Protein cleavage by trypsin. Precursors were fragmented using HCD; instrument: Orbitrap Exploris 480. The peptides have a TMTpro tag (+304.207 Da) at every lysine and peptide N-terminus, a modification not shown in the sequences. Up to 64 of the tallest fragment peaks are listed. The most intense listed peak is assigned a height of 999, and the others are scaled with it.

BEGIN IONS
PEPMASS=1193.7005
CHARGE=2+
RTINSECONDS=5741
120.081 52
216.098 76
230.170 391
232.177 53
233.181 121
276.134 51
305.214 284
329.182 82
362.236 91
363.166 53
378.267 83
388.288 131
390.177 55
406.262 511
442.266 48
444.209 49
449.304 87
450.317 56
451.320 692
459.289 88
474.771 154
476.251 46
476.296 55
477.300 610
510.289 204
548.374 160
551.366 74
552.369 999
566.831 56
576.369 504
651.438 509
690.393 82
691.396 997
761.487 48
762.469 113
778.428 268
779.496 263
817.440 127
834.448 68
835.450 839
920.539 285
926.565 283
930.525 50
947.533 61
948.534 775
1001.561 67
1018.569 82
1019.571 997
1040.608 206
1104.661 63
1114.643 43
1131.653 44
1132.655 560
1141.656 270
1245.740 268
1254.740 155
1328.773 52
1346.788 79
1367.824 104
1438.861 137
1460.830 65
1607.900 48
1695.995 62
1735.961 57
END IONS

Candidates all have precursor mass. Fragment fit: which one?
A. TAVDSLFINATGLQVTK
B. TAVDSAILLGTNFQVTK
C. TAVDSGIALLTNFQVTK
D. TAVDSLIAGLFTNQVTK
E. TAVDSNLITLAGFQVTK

Which one? C, TAVDSGIALLTNFQVTK. A count of matched b and y ions gives 12 for A, 18 for B, 25 for C, 16 for D and 14 for E.

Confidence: 0.99
Interpreted peaks: immonium F = 120.081, int TN = 216.098, int FQ = 276.134, cleaved tag = 305.214, int LTN = 329.182, int TNF = 363.166, a1 = 378.267, int NFQ = 390.177, b1 = 406.262, int LLTN = 442.266, a2 = 449.304, y1 = 451.320, b2-H2O = 459.289, int LTNF = 476.251, b2 = 477.300, a3 = 548.374, y2 = 552.369, b3 = 576.369, y3 = 651.438, b4 = 691.396, y4-H2O = 761.487, y4-NH3 = 762.469, b5 = 778.428, y4 = 779.496, b6-H2O = 817.440, b6 = 835.450, a7 = 920.539, y5 = 926.565, b7-H2O = 930.525, b7 = 948.534, b8-H2O = 1001.561, b8 = 1019.571, y6 = 1040.608, a9 = 1104.661, b9-H2O = 1114.643, b9 = 1132.655, y7 = 1141.656, b10 = 1245.740, y8 = 1254.740, b11-H2O = 1328.773, b11 = 1346.788, y9 = 1367.824, y10 = 1438.861, b12 = 1460.830, b13 = 1607.900, y13 = 1695.995, b14 = 1735.961